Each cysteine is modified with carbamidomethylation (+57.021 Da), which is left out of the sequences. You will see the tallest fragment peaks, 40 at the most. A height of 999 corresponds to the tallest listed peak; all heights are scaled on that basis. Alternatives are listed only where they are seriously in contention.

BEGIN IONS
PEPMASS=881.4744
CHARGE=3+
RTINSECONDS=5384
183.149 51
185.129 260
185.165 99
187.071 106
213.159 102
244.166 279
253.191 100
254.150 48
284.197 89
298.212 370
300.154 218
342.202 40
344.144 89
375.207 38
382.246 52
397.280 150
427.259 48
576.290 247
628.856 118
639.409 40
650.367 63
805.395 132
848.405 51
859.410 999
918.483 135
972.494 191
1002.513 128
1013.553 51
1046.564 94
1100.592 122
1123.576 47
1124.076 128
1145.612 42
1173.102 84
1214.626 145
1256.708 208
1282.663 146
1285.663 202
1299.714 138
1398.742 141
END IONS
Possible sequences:
  LAIVLEYVEDVLANKIPADNVMGR: probable
Modified residues: none | Elemental formula: C118H196N30O36S | Intensity explained: 64% | Backbone bonds with an ion: 12 of 23
Annotated peaks: 185.13 b2, 185.17 IV-CO internal, 187.07 AD internal, 213.16 IV internal, 284.20 AIV internal, 298.21 b3, 342.20 VLE internal, 344.14 VED internal, 397.28 b4, 576.29 y5, 639.41 b6, 859.41 y8, 972.49 y9, 1002.51 y18²⁺, 1100.59 y10, 1123.58 y20²⁺, 1145.61 b10, 1173.10 y21²⁺, 1214.63 y11, 1285.66 y12, 1398.74 y13

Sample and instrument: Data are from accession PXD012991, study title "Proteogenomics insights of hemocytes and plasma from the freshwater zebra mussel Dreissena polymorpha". Species sampled: Dreissena polymorpha. The digesting enzyme was trypsin. Analysis was carried out on Q Exactive.